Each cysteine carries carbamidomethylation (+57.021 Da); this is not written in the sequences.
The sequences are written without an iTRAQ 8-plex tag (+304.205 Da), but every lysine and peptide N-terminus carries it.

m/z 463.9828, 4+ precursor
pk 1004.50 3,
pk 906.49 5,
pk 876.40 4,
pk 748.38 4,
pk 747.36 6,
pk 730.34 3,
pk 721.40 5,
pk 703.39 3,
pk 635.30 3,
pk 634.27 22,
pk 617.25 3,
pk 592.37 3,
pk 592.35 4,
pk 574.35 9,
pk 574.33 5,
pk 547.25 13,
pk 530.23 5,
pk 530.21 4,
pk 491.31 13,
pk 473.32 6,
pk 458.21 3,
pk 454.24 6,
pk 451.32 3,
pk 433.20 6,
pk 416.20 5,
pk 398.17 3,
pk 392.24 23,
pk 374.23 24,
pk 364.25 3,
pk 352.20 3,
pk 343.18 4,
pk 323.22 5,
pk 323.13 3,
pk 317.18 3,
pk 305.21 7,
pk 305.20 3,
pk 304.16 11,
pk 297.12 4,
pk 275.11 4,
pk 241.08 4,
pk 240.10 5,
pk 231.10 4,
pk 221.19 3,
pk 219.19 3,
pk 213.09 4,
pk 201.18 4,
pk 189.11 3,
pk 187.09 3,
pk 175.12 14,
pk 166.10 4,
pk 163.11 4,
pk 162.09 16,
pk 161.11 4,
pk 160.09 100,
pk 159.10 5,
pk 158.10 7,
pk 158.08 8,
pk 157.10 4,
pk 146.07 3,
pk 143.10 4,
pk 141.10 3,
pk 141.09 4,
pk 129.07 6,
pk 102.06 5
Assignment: SVTEQGAELSNEER (99%)
Modifications: only the fixed ones; Theoretical neutral mass: 1851.9117 Da; Share of listed intensity explained: 35%; Backbone bonds with an ion: 12 of 13; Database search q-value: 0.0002; Measured neutral mass: 1851.902 Da
Explained peaks: 102.06 imm E, 158.10 y1-NH3, 175.12 y1, 304.16 y2, 305.21 whole tag, 364.25 a1, 392.24 b1, 433.20 y3, 491.31 b2, 547.25 y4, 574.35 b3-H2O, 592.37 b3, 617.25 y5-NH3, 634.27 y5, 703.39 b4-H2O, 721.40 b4, 730.34 y6-NH3, 747.36 y6, 876.40 y7, 906.49 b6

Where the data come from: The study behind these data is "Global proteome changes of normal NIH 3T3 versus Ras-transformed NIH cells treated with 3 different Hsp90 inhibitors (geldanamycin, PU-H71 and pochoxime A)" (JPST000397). In terms of species, the sample is from Mus musculus. Conditions of this sample: material: cultured fibroblast cells; time: 24 h treatment; medium: DMEM with 10% fetal bovine serum; mixed in run: normal NIH-3T3 and Ras-transformed NIH-3T3 cells treated with vehicle (DMSO), geldanamycin, PU-H71 or pochoxime A. Protease used: trypsin. Note that the instrument was TripleTOF 5600.